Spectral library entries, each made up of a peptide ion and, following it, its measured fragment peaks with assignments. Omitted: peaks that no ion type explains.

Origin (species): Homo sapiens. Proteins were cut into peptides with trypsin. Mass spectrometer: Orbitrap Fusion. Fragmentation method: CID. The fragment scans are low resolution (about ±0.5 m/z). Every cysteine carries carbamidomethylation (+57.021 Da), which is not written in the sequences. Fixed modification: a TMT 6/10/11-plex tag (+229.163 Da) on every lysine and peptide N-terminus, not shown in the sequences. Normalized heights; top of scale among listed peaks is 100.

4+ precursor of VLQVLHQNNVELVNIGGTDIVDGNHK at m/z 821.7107
524.34 35 b_7(2+)
638.62 48 b_9(2+)
642.79 29 y_10(2+)
671.40 84 y_11(2+)
688.07 83 b_10(2+)
752.59 87 b_11(2+)
782.52 53 b_5
783.54 28 b_5+i
784.68 37 y_13(2+)
799.36 34 y_5
809.03 100 b_12(2+)
834.66 55 y_14(2+)
858.68 69 b_13(2+)
915.75 62 b_14(2+)
955.55 60 y_16(2+)
971.96 44 b_15(2+)
1005.33 23 y_17(2+)
1062.38 30 y_18(2+)
1119.33 39 y_19(2+)
1137.09 49 b_19(2+)
1300.82 42 b_22(2+)
Chance of being right: 99%

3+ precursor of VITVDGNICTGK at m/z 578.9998
347.70 20 y_4(2+)
376.20 13 y_1
433.25 25 y_2
521.41 94 b_8(2+)
534.26 18 y_3
573.10 100 precursor-H2O(3+)
601.40 38 b_9(2+)
642.47 8 b_4
651.91 25 b_10(2+)
671.56 18 b_11-H2O(2+)
677.19 5 y_4-NH3
694.30 61 y_4
695.38 13 y_4+i
928.46 21 b_7
929.41 8 b_7+i
1041.53 22 b_8
1042.51 7 b_8+i
Chance of being right: 99%